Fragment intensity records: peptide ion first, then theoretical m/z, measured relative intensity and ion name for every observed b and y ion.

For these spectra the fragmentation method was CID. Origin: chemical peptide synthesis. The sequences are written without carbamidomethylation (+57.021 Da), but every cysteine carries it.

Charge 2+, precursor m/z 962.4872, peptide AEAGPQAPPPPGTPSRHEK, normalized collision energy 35
413.214 1 y3
426.198 1 b5
504.765 1 y9++
553.291 4 y10++
554.257 4 b6
569.315 1 y4
601.817 5 y11++
625.294 15 b7
650.344 12 y12++
722.347 3 b8
753.400 12 y6
798.418 7 y15++
819.400 1 b9
824.913 3 b17++
826.929 6 y16++
854.448 2 y7
862.447 22 y17++
889.434 10 b18++
916.452 2 b10
926.969 1 y18++
1008.522 6 y9
1105.575 9 y10
1171.574 12 b13
1202.628 20 y11
1299.680 100 y12
1370.718 7 y13
1648.819 1 b17

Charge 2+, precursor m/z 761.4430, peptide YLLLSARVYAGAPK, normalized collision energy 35
244.166 12 y2
277.155 5 b2
315.203 2 y3
372.224 6 y4
390.239 6 b3
443.261 6 y5
503.323 1 b4
510.285 2 y10++
566.827 6 y11++
590.355 2 b5
604.345 1 b11++
606.325 5 y6
623.369 14 y12++
639.864 1 b12++
661.392 1 b6
679.911 5 y13++
688.390 2 b13++
705.393 6 y7
817.493 4 b7
861.494 4 y8
916.561 5 b8
932.531 6 y9
1019.563 16 y10
1079.625 10 b9
1132.647 9 y11
1150.662 13 b10
1207.683 8 b11
1245.731 8 y12
1278.720 100 b12

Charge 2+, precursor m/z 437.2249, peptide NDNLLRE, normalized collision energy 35
148.060 19 y1
230.077 56 b2
304.162 72 y2
322.690 3 y5++
344.120 19 b3
363.698 38 b6++
380.203 11 y6++
417.246 100 y3
457.204 45 b4
530.330 35 y4
570.288 24 b5
644.373 85 y5
726.389 45 b6
759.400 9 y6

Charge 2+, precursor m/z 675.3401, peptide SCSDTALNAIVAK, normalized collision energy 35
218.150 10 y2
248.070 27 b2
317.218 34 y3
335.102 6 b3
430.302 25 y4
450.129 14 b4
450.779 3 y9++
501.340 15 y5
551.177 17 b5
551.809 5 y11++
615.382 47 y6
622.214 27 b6
631.824 7 y12++
728.466 62 y7
735.298 20 b7
799.504 41 y8
849.341 6 b8
900.551 30 y9
920.378 15 b9
1015.578 32 y10
1033.462 28 b10
1102.610 100 y11
1132.530 20 b11
1203.567 9 b12

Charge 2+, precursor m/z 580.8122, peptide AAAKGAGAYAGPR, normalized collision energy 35
272.172 1 y2
329.193 3 y3
342.214 5 b4
381.201 4 b9++
399.235 5 b5
400.230 6 y4
470.272 10 b6
474.257 39 y10++
509.775 38 y11++
527.294 8 b7
545.294 6 y12++
563.294 21 y5
598.331 4 b8
634.331 6 y6
691.352 23 y7
761.394 2 b9
762.389 21 y8
819.411 100 y9
832.431 2 b10
947.506 6 y10
1018.543 1 y11

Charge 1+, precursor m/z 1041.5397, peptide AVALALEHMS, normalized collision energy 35
374.149 5 y3
426.271 3 b5
503.192 3 y4
539.355 4 b6
616.276 5 y5
668.398 9 b7
687.313 5 y6
800.397 5 y7
805.457 52 b8
871.434 6 y8
936.497 100 b9

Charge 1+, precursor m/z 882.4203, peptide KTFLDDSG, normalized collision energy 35
377.218 5 b3
393.125 2 y4
490.302 18 b4
506.209 9 y5
605.329 62 b5
653.278 17 y6
720.356 100 b6
754.325 15 y7
807.388 39 b7

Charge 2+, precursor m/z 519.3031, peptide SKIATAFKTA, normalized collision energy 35
191.103 17 y2
216.134 44 b2
269.155 5 y5++
286.674 3 b6++
319.198 12 y3
319.679 4 y6++
329.218 43 b3
400.255 34 b4
411.740 1 y8++
424.255 6 b8++
466.266 30 y4
474.779 73 b9++
475.787 12 y9++
501.303 41 b5
537.303 18 y5
572.340 18 b6
638.351 46 y6
709.388 88 y7
719.409 28 b7
822.472 100 y8
847.504 75 b8

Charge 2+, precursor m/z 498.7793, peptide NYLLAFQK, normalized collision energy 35
147.113 1 y1
275.171 2 y2
278.114 41 b2
391.198 50 b3
422.240 12 y3
441.758 5 y7++
493.277 25 y4
504.282 1 b4
575.319 7 b5
606.361 57 y5
719.445 100 y6
722.387 3 b6
850.446 4 b7